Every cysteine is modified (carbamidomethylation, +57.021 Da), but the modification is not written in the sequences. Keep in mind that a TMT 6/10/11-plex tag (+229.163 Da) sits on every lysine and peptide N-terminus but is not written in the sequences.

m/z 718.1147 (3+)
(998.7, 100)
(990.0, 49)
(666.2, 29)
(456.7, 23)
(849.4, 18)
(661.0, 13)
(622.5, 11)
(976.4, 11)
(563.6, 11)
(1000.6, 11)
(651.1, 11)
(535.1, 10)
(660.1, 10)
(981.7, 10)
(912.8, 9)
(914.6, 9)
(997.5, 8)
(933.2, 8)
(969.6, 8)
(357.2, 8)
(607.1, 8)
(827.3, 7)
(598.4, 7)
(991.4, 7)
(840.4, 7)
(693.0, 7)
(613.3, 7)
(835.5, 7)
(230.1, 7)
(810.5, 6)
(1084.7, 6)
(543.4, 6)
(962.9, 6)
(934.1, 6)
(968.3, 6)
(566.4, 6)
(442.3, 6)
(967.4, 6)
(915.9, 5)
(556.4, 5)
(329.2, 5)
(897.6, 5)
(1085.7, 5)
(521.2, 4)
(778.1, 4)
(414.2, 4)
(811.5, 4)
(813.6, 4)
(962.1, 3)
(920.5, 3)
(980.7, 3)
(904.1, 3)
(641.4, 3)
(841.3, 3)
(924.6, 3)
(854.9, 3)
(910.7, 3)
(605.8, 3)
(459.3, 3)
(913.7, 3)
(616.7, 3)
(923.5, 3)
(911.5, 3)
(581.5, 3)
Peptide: VLRDNIQGITKPAIR
Confidence in the match: very strong
Elemental formula: C90[13C]8H172N26[15N]2O25 | Theoretical neutral mass: 2151.3258 Da | Error: -1.6 ppm | Share of listed intensity explained: 33% | Bond coverage: 11 of 14 | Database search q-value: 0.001 | Order not shown by the fragments: D4-I6, P12-A13
What each peak is: 329.2 b(1), 442.3 b(2), 535.1 b(7)^2, 563.6 b(8)^2, 598.4 b(3), 607.1 y(9)^2, 622.5 b(13)^3, 660.1 b(14)^3, 778.1 y(12)^2, 810.5 b(5)-NH3, 811.5 b(5)-NH3+i, 813.6 y(5), 849.4 b(11)^2, 912.8 y(14)^2, 914.6 y(6), 923.5 b(6)-NH3, 933.2 b(13)^2, 990.0 b(14)^2, 1084.7 y(8), 1085.7 y(8)+i

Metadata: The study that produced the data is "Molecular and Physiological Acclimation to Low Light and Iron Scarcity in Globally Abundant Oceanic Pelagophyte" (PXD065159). Species: Pelagomonas calceolata. Conditions of this sample: strain: CCMP1756; material: cells; medium: Aquil synthetic seawater; mixed conditions: iron replete, deplete and resupply at high and low light, day and night, plus pooled reference; fraction: 10. The digest was prepared with trypsin. The instrument in this experiment was LTQ Orbitrap Velos; ions were fragmented by CID. Fragments were measured at unit resolution, so match them within 0.5 m/z.